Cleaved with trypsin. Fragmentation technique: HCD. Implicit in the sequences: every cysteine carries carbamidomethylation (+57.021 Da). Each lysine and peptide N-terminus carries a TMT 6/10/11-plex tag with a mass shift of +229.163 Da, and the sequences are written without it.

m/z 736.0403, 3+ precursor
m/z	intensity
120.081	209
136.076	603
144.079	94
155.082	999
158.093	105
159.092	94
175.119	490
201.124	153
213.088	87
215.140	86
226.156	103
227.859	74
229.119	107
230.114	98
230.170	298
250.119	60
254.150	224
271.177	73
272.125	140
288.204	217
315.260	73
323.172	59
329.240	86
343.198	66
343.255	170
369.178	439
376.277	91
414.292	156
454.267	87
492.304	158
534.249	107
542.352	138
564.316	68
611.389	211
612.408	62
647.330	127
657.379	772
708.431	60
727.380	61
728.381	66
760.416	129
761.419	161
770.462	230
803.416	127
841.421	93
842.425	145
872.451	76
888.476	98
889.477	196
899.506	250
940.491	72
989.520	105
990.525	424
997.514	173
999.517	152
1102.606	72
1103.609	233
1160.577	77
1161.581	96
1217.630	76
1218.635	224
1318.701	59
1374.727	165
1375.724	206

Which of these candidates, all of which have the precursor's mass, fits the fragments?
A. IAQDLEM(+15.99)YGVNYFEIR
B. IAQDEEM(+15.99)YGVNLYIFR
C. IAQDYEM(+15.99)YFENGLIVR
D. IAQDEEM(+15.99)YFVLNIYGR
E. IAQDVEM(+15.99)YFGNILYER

Candidate A. Counting the matched b and y ions gives 14 for A, 5 for B, 5 for C, 5 for D and 5 for E.

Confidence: 0.99
Labelled peaks: 657.379: b4 | 136.076: imm(Y) | 175.119: y1 | 230.170: cleaved tag | 899.506: b6 | 770.462: b5 | 288.204: y2 | 120.081: imm(F) | 997.514: y8 | 343.255: b1 | 414.292: b2 | 542.352: b3 | 158.093: y1-NH3 | 1161.581: y9 13C | 841.421: y6 | 1160.577: y9 | 315.260: a1 | 271.177: y2-NH3 | 940.491: y7 | 564.316: y4 | 727.380: y5